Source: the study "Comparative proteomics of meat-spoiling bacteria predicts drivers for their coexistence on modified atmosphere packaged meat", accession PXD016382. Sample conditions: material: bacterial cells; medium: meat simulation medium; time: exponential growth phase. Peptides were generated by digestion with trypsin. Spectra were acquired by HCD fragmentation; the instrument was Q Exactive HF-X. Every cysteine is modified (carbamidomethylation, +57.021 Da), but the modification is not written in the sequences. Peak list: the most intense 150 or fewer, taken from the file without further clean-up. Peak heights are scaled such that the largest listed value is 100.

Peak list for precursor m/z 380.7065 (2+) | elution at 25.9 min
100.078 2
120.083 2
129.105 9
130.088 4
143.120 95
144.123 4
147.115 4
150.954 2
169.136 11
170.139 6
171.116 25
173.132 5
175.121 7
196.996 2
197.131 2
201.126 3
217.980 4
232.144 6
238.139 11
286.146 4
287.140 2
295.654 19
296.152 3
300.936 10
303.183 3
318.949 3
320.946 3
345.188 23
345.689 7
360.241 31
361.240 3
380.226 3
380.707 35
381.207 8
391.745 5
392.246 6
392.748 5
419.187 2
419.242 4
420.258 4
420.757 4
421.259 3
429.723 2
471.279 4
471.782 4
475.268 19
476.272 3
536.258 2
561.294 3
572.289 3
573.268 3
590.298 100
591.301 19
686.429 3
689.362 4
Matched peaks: {"143.120": "a2", "144.123": "a2 M+1", "171.116": "b2", "175.121": "y1", "232.144": "y2", "238.139": "y4(2+)", "286.146": "b3", "287.140": "y5-NH3(2+)", "295.654": "y5(2+)", "345.188": "y6(2+)", "345.689": "y6(2+) M+1", "360.241": "y3", "380.707": "parent(2+)", "381.207": "parent(2+) M+1", "475.268": "y4", "476.272": "y4 M+1", "572.289": "y5-H2O", "573.268": "y5-NH3", "590.298": "y5", "591.301": "y5 M+1", "689.362": "y6"}
Best match: AVDDKGR
Confidence in the match: confident
Chemical formula: C30H53N11O12
Monoisotopic mass: 759.3875 Da
Share of listed intensity explained: 75%
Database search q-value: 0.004
Protein match: Polyribonucleotide nucleotidyltransferase (pnp, A0A1D2KHP7)
Termini: one end was not made by the enzyme
Residues the ladder does not order: none